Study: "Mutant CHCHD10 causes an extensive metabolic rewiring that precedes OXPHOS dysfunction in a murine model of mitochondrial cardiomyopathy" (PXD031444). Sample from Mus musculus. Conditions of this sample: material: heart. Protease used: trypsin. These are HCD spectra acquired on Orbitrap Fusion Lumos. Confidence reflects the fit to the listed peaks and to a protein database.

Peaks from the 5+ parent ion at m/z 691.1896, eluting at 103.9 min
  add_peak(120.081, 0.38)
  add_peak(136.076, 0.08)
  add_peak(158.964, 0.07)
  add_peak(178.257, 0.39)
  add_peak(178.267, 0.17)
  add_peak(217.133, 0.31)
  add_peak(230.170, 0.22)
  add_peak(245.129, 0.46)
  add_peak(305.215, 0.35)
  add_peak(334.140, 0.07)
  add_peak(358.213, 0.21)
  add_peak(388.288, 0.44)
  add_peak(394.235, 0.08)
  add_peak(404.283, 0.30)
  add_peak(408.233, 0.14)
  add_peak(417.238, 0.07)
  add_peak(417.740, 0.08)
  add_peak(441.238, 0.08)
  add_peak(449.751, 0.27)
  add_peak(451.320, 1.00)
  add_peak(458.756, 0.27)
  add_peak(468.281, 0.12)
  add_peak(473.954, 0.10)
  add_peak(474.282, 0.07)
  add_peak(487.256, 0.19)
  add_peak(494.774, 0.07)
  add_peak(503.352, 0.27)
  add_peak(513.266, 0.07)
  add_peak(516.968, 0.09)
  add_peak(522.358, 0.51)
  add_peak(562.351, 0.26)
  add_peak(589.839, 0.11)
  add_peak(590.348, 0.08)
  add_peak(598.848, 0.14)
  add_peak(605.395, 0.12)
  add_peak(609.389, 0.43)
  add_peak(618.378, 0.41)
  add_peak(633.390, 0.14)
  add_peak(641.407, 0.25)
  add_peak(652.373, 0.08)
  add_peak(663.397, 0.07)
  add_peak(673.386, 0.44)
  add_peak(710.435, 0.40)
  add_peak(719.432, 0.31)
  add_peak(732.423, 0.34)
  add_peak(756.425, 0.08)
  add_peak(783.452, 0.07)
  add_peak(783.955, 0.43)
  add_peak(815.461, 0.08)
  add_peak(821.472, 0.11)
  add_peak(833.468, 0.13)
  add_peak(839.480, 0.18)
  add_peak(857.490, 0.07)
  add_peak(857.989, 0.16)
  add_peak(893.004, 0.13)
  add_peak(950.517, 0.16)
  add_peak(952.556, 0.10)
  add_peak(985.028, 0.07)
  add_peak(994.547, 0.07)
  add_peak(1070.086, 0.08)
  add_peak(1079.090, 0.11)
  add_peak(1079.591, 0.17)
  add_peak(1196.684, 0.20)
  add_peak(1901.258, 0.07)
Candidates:
- [TMTpro]-VVDNTTAK[TMTpro]EFADSLGVPFLETSAK[TMTpro] (99%)
PTMs: a TMTpro tag on the N-terminus, a TMTpro tag on K8 and a TMTpro tag on K24 | Calculated mass: 3450.9068 Da | Intensity explained: 67% | Order taken from the database: T6-K8, S13-G15, P17-F18
Fragment assignments:
  add_peak(120.081, 0.38) = imm. F
  add_peak(136.076, 0.08) = ?
  add_peak(158.964, 0.07) = ?
  add_peak(178.257, 0.39) = ?
  add_peak(178.267, 0.17) = ?
  add_peak(217.133, 0.31) = internal PF-CO
  add_peak(230.170, 0.22) = ?
  add_peak(245.129, 0.46) = internal PF
  add_peak(305.215, 0.35) = whole tag
  add_peak(334.140, 0.07) = internal FAD
  add_peak(358.213, 0.21) = internal PFL
  add_peak(388.288, 0.44) = ?
  add_peak(394.235, 0.08) = ?
  add_peak(404.283, 0.30) = b1
  add_peak(408.233, 0.14) = ?
  add_peak(417.238, 0.07) = ?
  add_peak(417.740, 0.08) = ?
  add_peak(441.238, 0.08) = ?
  add_peak(449.751, 0.27) = ?
  add_peak(451.320, 1.00) = y1
  add_peak(458.756, 0.27) = ?
  add_peak(468.281, 0.12) = ?
  add_peak(473.954, 0.10) = ?
  add_peak(474.282, 0.07) = ?
  add_peak(487.256, 0.19) = internal PFLE
  add_peak(494.774, 0.07) = ?
  add_peak(503.352, 0.27) = b2
  add_peak(513.266, 0.07) = ?
  add_peak(516.968, 0.09) = ?
  add_peak(522.358, 0.51) = y2
  add_peak(562.351, 0.26) = internal K[TMTpro]E
  add_peak(589.839, 0.11) = y8-H2O^2+
  add_peak(590.348, 0.08) = ?
  add_peak(598.848, 0.14) = y8^2+
  add_peak(605.395, 0.12) = internal TAK[TMTpro]
  add_peak(609.389, 0.43) = y3
  add_peak(618.378, 0.41) = b3
  add_peak(633.390, 0.14) = internal AK[TMTpro]E
  add_peak(641.407, 0.25) = ?
  add_peak(652.373, 0.08) = ?
  add_peak(663.397, 0.07) = ?
  add_peak(673.386, 0.44) = ?
  add_peak(710.435, 0.40) = y4
  add_peak(719.432, 0.31) = b8^2+
  add_peak(732.423, 0.34) = b4
  add_peak(756.425, 0.08) = ?
  add_peak(783.452, 0.07) = ?
  add_peak(783.955, 0.43) = b9^2+
  add_peak(815.461, 0.08) = b5-H2O
  add_peak(821.472, 0.11) = y5-H2O
  add_peak(833.468, 0.13) = b5
  add_peak(839.480, 0.18) = y5
  add_peak(857.490, 0.07) = b10^2+
  add_peak(857.989, 0.16) = ?
  add_peak(893.004, 0.13) = b11^2+
  add_peak(950.517, 0.16) = b12^2+
  add_peak(952.556, 0.10) = y6
  add_peak(985.028, 0.07) = b13-H2O^2+
  add_peak(994.547, 0.07) = ?
  add_peak(1070.086, 0.08) = b15-H2O^2+
  add_peak(1079.090, 0.11) = b15^2+
  add_peak(1079.591, 0.17) = b15^2+ isotope
  add_peak(1196.684, 0.20) = y8
  add_peak(1901.258, 0.07) = ?